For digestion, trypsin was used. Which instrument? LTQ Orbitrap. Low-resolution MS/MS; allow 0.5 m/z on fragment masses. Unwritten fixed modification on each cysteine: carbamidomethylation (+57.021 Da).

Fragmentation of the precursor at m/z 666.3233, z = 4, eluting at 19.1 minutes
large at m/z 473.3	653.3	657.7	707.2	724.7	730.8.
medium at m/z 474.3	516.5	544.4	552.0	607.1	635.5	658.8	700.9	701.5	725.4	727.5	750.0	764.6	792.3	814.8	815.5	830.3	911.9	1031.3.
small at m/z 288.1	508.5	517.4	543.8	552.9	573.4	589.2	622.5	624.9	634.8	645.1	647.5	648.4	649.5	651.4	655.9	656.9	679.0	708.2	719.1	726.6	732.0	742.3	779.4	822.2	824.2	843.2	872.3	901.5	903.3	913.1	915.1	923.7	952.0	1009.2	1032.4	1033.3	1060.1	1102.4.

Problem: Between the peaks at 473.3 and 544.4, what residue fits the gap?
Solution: The gap is 71.1, which matches alanine (A), residue mass 71.0.

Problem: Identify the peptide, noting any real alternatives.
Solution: DHASEYSLLTNGIRDETDTAGQIR, 0.99

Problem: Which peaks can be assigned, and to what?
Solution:
y(2)	288.1
y(4)	473.3
y(4) 13C	474.3
y(5)	544.4
b(13)^2	701.5
b(19)^3	707.2
b(20)^3	730.8
y(7)-18	742.3
b(21)^3	750.0
y(14)-18^2	764.6
b(14)^2	779.4
y(15)-18^2	814.8
b(23)^3	830.3
b(16)^2	901.5
b(8)	903.3
b(17)^2	952.0
b(19)^2	1060.1

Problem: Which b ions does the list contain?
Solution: b8, b13, b14, b16, b17, b19, b20, b21 and b23.

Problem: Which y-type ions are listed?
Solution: y2, y4 and y5.

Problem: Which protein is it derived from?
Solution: Ribose import binding protein RbsB (rbsB, A0A2P4RJ47, Ralstonia pickettii), residues 62 to 85.

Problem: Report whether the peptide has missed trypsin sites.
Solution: Yes; the enzyme missed 1, after R14.